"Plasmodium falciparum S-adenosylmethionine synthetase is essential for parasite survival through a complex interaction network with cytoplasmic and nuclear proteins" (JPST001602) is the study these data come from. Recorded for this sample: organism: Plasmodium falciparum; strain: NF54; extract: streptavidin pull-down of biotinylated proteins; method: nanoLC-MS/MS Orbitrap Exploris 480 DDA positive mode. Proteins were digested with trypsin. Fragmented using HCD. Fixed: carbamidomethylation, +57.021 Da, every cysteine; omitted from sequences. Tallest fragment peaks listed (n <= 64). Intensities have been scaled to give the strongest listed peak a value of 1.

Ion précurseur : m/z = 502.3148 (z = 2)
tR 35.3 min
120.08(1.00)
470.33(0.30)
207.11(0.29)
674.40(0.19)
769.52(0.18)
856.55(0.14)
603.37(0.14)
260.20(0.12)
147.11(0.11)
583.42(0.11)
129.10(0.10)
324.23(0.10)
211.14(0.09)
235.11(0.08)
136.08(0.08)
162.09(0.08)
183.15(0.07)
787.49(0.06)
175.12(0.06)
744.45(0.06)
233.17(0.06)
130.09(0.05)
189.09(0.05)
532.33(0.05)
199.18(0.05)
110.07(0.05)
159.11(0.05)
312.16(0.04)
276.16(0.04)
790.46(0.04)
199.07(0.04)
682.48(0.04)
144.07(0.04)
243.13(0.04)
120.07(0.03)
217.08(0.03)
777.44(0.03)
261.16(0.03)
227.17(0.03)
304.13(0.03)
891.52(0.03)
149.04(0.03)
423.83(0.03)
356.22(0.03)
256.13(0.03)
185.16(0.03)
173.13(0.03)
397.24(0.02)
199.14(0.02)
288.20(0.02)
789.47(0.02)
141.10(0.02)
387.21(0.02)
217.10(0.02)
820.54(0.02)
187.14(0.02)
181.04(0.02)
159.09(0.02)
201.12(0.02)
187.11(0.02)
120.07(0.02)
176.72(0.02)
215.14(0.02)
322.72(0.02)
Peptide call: FSSVLPIIK
Probability correct: 99%
Mods: none
Formula: C49H82N10O12
Precursor error: +3.7 ppm
Share of listed intensity explained: 63%
Bond coverage: 7 of 8
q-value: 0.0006
Termini: one end was not made by the enzyme
Peak annotations: 120.08 = F immonium; 129.10 = y1-H2O; 130.09 = y1-NH3; 147.11 = y1; 159.11 = int. SV-CO; 183.15 = int. LP-CO; 187.11 = int. SV; 199.18 = int. II-CO; 207.11 = a2; 211.14 = int. LP; 227.17 = int. II; 235.11 = b2; 260.20 = y2; 304.13 = b3-H2O; 324.23 = int. LPI; 397.24 = int. SVLP; 470.33 = y4; 583.42 = y5; 682.48 = y6; 769.52 = y7; 856.55 = y8